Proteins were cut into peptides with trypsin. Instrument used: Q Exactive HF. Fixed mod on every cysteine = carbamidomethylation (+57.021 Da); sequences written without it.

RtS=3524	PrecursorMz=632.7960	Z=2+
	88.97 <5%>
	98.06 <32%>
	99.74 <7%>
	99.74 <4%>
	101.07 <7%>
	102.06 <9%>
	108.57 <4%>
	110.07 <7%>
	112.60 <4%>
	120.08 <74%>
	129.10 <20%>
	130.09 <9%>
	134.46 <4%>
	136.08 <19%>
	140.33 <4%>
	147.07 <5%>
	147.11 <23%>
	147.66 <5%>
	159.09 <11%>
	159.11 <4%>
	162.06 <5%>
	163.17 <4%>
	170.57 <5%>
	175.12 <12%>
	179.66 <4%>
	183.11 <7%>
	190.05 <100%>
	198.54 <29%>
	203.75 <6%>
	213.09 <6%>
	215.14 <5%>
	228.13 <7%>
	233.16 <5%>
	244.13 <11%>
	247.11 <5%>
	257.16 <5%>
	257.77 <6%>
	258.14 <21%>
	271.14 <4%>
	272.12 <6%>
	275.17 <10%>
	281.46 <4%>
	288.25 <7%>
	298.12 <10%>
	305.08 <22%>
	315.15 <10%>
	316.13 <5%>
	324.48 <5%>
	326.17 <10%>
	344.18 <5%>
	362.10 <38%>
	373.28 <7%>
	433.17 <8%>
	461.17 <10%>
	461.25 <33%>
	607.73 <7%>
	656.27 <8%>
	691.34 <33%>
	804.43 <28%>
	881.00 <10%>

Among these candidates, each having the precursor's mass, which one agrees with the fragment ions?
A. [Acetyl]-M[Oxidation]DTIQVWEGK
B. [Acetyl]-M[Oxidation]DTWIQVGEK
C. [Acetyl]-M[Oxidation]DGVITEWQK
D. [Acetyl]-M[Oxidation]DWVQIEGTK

Candidate C, [Acetyl]-M[Oxidation]DGVITEWQK.

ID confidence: 0.99
Labelled peaks:
  101.07 immonium Q
  102.06 immonium E
  129.10 y_1-H2O
  130.09 y_1-NH3
  147.11 y_1
  159.09 immonium W
  162.06 a_1
  190.05 b_1
  215.14 int IT
  257.16 y_2-H2O
  258.14 y_2-NH3
  272.12 int DGV
  275.17 y_2
  298.12 int EW-H2O
  305.08 b_2
  315.15 int WQ
  316.13 int EW
  326.17 int ITE-H2O
  344.18 int ITE
  362.10 b_3
  433.17 a_4
  461.17 b_4
  461.25 y_3
  691.34 y_5
  804.43 y_6